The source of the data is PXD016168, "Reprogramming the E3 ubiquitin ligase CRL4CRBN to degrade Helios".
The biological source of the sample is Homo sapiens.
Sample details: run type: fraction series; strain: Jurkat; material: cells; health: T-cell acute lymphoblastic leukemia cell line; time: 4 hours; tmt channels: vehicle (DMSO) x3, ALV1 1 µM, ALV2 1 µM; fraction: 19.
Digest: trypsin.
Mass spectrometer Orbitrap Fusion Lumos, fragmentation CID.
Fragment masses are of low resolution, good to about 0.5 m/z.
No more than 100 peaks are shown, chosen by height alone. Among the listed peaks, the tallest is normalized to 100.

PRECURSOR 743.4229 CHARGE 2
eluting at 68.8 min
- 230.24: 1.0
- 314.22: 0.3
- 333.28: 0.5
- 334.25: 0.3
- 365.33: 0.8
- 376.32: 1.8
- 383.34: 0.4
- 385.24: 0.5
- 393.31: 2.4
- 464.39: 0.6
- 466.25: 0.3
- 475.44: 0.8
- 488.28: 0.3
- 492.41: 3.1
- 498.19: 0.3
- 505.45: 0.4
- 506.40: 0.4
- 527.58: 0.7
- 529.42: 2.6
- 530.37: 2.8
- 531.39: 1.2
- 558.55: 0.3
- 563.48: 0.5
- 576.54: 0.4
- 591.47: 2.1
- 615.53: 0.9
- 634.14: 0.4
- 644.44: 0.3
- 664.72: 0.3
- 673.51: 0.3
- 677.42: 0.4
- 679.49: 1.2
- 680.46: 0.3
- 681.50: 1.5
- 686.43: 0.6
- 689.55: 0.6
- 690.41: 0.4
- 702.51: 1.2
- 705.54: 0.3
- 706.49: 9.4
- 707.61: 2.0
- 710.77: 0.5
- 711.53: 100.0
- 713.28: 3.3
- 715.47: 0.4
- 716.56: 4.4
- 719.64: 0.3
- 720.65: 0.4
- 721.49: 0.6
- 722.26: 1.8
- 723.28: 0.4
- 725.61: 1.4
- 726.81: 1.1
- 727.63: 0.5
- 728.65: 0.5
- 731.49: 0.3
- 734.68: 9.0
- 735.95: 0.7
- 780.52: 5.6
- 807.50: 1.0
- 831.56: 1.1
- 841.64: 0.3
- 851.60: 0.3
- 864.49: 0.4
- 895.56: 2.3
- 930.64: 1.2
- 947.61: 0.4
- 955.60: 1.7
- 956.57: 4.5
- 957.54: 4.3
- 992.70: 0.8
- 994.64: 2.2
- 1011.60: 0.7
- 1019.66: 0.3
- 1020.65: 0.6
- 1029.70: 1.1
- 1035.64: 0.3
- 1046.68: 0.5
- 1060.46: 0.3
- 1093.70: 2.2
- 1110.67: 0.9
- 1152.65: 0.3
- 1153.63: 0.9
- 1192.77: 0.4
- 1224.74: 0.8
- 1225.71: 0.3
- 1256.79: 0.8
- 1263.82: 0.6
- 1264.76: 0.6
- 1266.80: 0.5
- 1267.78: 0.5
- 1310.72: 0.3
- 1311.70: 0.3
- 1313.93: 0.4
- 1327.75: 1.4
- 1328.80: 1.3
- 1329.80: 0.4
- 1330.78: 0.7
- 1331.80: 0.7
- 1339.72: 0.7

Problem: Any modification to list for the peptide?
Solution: Affirmative: a TMT 6/10/11-plex tag on the N-terminus, oxidation on M7 and a TMT 6/10/11-plex tag on K9.

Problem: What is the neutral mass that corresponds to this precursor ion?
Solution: 1484.831 Da, from (m/z − 1.00728) × 2.

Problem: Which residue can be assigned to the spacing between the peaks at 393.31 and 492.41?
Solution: A gap of 99.10 fits valine (V), residue mass 99.07.

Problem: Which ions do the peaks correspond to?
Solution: {"780.52": "y5", "895.56": "y6", "994.64": "y7", "1093.70": "y8", "393.31": "b1", "492.41": "b2", "591.47": "b3", "706.49": "b4", "734.68": "precursor-H2O++", "707.61": "b4 13C"}

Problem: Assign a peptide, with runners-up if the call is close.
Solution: (tmt)-YVVDTGM(ox)VK(tmt)
Confidence: very strong
Other candidates: none close